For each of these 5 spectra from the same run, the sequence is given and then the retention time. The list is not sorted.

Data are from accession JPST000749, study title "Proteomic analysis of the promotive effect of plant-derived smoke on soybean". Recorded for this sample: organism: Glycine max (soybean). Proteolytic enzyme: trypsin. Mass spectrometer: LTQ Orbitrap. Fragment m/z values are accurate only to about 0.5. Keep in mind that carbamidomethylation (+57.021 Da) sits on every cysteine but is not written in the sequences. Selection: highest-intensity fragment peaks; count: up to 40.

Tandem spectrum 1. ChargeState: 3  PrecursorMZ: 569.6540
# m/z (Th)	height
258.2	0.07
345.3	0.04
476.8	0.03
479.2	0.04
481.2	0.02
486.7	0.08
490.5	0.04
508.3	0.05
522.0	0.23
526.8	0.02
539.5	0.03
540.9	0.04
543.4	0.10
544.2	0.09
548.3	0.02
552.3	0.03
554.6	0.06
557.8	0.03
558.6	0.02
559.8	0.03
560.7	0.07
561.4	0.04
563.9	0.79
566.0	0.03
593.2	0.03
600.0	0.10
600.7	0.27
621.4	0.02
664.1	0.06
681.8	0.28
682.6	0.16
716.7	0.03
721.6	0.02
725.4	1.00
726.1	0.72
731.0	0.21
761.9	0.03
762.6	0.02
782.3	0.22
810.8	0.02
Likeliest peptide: SGISYIDIPITFRPK
Conf.: 0.99
What each peak is:
258.2: b3
345.3: b4
486.7: y8²⁺
508.3: b5
563.9: parent-H2O³⁺
600.7: y10²⁺
621.4: b6
681.8: y11²⁺
725.4: y12²⁺
782.3: y13²⁺
810.8: y14²⁺
RT: 51.6 min

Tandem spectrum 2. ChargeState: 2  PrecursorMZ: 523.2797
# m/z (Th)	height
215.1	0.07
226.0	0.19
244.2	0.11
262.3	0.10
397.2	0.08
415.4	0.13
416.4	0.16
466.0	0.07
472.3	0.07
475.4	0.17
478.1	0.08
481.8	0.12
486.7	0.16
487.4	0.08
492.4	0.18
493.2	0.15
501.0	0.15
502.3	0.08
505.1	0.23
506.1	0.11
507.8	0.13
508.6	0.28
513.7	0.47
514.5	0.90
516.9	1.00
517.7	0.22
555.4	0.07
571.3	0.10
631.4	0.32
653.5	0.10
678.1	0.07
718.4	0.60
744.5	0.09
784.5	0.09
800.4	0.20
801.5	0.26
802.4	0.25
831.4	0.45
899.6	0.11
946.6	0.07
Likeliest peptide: VDISGVNVDK
Conf.: 0.99
What each peak is:
215.1: b2
244.2: y2-H2O
262.3: y2
397.2: b4-H2O
415.4: b4
416.4: y8²⁺
472.3: b5
475.4: y4
514.5: parent-H2O²⁺
571.3: b6
631.4: y6
718.4: y7
784.5: b8
831.4: y8
899.6: b9
946.6: y9
RT: 24.7 min

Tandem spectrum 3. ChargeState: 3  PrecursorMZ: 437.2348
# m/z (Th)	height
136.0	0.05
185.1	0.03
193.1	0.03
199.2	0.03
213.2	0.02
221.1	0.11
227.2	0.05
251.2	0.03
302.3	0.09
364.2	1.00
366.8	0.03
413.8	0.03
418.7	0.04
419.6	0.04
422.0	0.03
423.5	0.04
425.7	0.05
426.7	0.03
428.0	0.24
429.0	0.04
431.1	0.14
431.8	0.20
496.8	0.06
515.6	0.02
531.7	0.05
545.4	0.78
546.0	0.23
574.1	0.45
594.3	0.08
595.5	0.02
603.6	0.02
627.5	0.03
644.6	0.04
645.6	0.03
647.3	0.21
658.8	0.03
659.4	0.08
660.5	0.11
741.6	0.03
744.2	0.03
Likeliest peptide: YGPFIESVNKR
Conf.: 0.99
What each peak is:
193.1: a2
221.1: b2
302.3: y5²⁺
364.2: y9³⁺
366.8: y6²⁺
423.5: y7²⁺
496.8: y8²⁺
545.4: y9²⁺
574.1: y10²⁺
RT: 26.6 min

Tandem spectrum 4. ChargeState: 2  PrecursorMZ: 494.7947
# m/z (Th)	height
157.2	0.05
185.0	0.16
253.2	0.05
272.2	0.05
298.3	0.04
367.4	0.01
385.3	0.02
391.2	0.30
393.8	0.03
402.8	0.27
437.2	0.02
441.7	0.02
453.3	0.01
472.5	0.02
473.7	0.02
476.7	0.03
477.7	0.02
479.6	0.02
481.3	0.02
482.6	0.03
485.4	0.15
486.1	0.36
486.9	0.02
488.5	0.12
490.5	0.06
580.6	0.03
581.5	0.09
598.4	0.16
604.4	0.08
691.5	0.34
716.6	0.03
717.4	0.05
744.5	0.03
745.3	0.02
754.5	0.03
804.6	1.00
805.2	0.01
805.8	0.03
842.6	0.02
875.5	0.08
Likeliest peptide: LALSNVPFK
Conf.: 0.99
What each peak is:
157.2: a2
185.0: b2
298.3: b3
385.3: b4
391.2: y3
402.8: y7²⁺
481.3: b5-H2O
486.1: parent-H2O²⁺
490.5: y4
580.6: b6-H2O
581.5: b6-NH3
598.4: b6
604.4: y5
691.5: y6
804.6: y7
842.6: b8
875.5: y8
RT: 37.3 min

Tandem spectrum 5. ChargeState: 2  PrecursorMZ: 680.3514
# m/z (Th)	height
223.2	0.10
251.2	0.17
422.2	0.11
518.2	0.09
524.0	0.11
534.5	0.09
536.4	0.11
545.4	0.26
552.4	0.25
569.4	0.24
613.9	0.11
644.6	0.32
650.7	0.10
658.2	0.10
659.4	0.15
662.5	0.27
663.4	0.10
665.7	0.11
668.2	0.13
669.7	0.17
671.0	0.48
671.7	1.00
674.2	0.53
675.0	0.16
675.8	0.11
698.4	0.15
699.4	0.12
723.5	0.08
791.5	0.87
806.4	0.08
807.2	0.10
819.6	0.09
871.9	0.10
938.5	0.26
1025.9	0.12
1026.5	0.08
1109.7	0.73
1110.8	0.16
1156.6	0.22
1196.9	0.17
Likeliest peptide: YSGNFFVDLLGK
Conf.: 0.99
What each peak is:
223.2: a2
251.2: b2
422.2: b4
545.4: y5
552.4: b5-NH3
569.4: b5
644.6: y6
671.7: parent-H2O²⁺
698.4: b6-H2O
791.5: y7
938.5: y8
1026.5: b9-NH3
1109.7: y10
1110.8: y10+i
1156.6: b10
RT: 59.6 min